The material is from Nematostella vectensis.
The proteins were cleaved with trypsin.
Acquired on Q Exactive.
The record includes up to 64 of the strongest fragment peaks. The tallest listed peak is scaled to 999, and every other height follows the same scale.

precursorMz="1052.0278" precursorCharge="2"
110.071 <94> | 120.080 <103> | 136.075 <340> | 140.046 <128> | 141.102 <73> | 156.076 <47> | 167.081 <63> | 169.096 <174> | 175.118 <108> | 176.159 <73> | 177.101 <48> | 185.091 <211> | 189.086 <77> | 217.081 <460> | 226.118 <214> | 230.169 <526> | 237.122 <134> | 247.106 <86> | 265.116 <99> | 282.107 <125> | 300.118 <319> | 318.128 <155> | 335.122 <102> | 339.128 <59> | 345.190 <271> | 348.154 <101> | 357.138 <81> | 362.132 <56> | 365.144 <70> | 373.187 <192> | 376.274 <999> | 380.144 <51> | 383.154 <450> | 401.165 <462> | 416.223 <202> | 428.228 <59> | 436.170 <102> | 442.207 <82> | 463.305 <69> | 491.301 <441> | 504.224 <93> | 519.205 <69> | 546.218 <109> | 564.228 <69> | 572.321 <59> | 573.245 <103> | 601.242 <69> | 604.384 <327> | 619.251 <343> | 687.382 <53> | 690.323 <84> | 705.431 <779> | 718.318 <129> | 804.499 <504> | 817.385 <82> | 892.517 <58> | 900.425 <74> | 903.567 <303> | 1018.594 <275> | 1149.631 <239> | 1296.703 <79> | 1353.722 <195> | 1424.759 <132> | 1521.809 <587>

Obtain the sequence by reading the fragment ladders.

A precursor at m/z 1052.0278 with charge 2+ means a neutral mass of 2102.041 Da.

Take water plus a proton (19.018) as the start and read the y series from the C-terminus:
y1 376.274: +357.256 = K(+229.16)
y2 491.301: +115.027 = D
y3 604.384: +113.083 = L/I
y4 705.431: +101.047 = T
y5 804.499: +99.068 = V
y6 903.567: +99.068 = V
y7 1018.594: +115.027 = D
y8 1149.631: +131.037 = M
y9 1296.703: +147.072 = F
y10 1353.722: +57.019 = G
y11 1424.759: +71.037 = A
y12 1521.809: +97.050 = P
Going from the last y ion to the whole peptide (MH+): 581.24 = a gap, left open

b ions in order from the N-terminus, measured from a proton (1.007):
b2 217.081: +216.074 = tentatively D + T, or E + S, order unknown
b3 318.128: +101.047 = T

Joining the ladders at b 318.128 and y 1521.809: 264.12 = tentatively T + Y, order unknown

So far the sequence reads [216.074 Da]T[264.12 Da]PAGFMDVVTLDK[+229.1629], with masses in place of the unread parts. Any L could be I.

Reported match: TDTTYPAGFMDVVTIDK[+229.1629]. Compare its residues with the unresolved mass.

216.074 = TD (calculated 216.075)
264.12 = TY (calculated 264.111)
The whole peptide comes to 2102.044 Da, against 2102.041 measured.

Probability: 0.99
What each peak is: immonium F = 120.080; immonium Y = 136.075; internal-PA-CO = 141.102; internal-PA = 169.096; a2+ = 189.086; b2+ = 217.081; internal-PAG = 226.118; cleaved tag = 230.169; internal-TY-CO = 237.122; internal-TY-H2O = 247.106; internal-TY = 265.116; b3-H2O+ = 300.118; b3+ = 318.128; internal-PAGF = 373.187; y1+ = 376.274; b4-H2O+ = 401.165; y2+ = 491.301; internal-PAGFM = 504.224; b5-H2O+ = 564.228; y3+ = 604.384; internal-PAGFMD = 619.251; y4+ = 705.431; y5+ = 804.499; y6+ = 903.567; y7+ = 1018.594; y8+ = 1149.631; y9+ = 1296.703; y10+ = 1353.722; y11+ = 1424.759; y12+ = 1521.809